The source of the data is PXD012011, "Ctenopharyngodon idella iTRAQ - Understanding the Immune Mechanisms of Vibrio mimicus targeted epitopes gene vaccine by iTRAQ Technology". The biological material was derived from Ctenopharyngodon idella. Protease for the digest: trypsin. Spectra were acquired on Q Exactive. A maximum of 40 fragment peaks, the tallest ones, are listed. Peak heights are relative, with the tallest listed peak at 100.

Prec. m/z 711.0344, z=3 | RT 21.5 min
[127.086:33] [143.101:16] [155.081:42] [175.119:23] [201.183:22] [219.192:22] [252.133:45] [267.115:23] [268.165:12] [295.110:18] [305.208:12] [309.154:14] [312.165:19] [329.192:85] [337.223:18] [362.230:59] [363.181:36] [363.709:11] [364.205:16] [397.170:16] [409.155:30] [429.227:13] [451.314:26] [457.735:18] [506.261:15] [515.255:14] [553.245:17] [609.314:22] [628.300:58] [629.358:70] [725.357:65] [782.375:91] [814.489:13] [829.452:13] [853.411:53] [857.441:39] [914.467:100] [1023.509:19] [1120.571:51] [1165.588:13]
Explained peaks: 175.12: y1, 329.19: y3, 515.26: y5, 628.30: y6, 725.36: y7, 363.18: y7²⁺, 782.38: y8, 853.41: y9, 1023.51: y11, 1120.57: y12, 609.31: y13²⁺, 362.23: b1, 629.36: b4, 857.44: b6, 914.47: b7, 1165.59: b10, 312.17: y3-NH3, 829.45: a6, 127.09: int. GP-CO, 155.08: int. GP, 252.13: int. GPP, 268.17: int. PGL, 309.15: int. GPPG, 397.17: int. PP(+15.99)GE, 553.25: int. PP(+15.99)GPMG
Proposed peptide: (+304.21)-GPP(+15.99)GPMGPPGLAGPP(+15.99)GEPGR
Assignment confidence: likely
Measured neutral mass: 2130.081 Da